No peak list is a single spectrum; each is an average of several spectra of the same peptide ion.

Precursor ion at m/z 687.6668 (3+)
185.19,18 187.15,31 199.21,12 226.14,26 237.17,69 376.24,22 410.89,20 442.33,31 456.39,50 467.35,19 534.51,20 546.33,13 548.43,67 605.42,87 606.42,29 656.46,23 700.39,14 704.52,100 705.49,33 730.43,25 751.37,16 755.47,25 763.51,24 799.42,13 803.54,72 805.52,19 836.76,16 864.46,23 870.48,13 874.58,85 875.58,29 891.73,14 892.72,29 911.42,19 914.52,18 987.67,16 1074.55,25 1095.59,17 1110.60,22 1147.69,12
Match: YPQWSHDC[+57.0215]IAVVGNISSK, near certain, 99%
Modified residues: carbamidomethylation on C8 | Elemental formula: C91H137N25O28S | Bonds covered: 9 of 17 | Residues whose order the peaks leave open: Y1-S5, N14-K18
Fragment ions:
- y5, 548.43
- y6 +G, 605.42
- y7 +V, 704.52
- y8 +V, 803.54
- y9 +A, 874.58
- y10 +I, 987.67
- y11 +C[+57.0215], 1147.69
- y13++ +HD, 700.39
- y13+++, 467.35
- b6, 799.42
- b8 +DC[+57.0215], 1074.55
- b14-H2O++, 805.52
- b7 or b16++, 914.52
- y6 iso1, 606.42
- y7 iso1, 705.49
- y9 iso1, 875.58

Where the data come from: The sample comes from Zea mays. Note that fragmentation was by HCD. MS2 resolution: low (0.5 m/z tolerance).